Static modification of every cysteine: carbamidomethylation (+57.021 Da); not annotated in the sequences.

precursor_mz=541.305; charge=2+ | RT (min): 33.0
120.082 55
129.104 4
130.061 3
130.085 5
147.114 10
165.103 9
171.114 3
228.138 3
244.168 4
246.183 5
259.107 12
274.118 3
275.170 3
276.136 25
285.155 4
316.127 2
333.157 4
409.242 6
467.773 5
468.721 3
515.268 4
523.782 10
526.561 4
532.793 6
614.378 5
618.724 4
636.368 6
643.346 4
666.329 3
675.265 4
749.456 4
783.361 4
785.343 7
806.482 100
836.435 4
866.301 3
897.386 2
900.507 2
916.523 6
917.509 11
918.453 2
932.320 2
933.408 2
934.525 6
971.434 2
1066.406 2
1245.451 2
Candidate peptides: {"FQGLNLYVK": "99%"}
Order taken from the database: N5-L6
Interpreted peaks:
imm. F: 120.082
y1-H2O: 129.104
y1-NH3: 130.085
y1: 147.114
internal GL: 171.114
y2: 246.183
b2-NH3: 259.107
b2: 276.136
internal GLN: 285.155
b3-NH3: 316.127
b3: 333.157
y3: 409.242
y8(2+): 467.773
prec-NH3(2+): 532.793
y5: 636.368
y6: 749.456
y7: 806.482
b7: 836.435
y8-NH3: 917.509

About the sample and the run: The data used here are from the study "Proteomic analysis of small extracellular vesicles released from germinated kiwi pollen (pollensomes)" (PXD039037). Sample: Actinidia chinensis. Experimental condition: material: extracellular vesicles from pollen; treatment: germinated pollen; medium: germination medium (10% sucrose, boric acid, calcium nitrate). Digestion protease: trypsin. MS instrument: TripleTOF 6600.